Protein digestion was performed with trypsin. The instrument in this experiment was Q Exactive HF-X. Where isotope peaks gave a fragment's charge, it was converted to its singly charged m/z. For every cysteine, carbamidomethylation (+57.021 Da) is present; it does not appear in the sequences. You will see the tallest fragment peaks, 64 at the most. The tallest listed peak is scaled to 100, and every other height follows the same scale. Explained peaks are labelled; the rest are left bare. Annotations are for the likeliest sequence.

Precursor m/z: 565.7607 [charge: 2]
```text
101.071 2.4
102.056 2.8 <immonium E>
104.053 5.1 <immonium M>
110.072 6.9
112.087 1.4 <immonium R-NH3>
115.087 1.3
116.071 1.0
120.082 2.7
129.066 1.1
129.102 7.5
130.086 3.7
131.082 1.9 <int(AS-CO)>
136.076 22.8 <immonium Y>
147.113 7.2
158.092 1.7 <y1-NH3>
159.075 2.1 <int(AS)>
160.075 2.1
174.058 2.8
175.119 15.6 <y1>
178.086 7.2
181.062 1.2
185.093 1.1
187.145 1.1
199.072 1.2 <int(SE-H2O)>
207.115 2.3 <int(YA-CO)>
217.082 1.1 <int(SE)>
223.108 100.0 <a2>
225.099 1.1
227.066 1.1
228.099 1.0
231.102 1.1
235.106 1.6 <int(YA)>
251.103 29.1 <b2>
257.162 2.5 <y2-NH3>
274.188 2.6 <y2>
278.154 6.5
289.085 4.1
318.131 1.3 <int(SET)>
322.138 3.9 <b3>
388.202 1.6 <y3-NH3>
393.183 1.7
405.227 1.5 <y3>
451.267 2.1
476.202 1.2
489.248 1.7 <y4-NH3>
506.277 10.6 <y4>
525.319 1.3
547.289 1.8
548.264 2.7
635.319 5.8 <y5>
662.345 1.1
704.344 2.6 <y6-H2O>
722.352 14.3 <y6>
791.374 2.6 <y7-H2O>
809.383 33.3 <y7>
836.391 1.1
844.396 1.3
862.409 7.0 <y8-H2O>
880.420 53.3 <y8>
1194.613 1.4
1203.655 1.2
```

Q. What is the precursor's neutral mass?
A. By the relation M = (m/z − 1.00728) × 2, M is 1129.507 Da.

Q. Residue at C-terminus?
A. R, that is, arginine.

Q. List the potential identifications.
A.
- SYASSETMVR 99%

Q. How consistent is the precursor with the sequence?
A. Theory gives m/z 565.7610; the error is then -0.5 ppm.

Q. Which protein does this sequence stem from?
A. Glial fibrillary acidic protein (Gfap, P47819), residues 12 to 21.

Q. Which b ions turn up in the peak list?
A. b2 and b3.

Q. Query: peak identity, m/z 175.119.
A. The peak at m/z 175.119 belongs to y1, i.e. the last residue (R), charge 1+.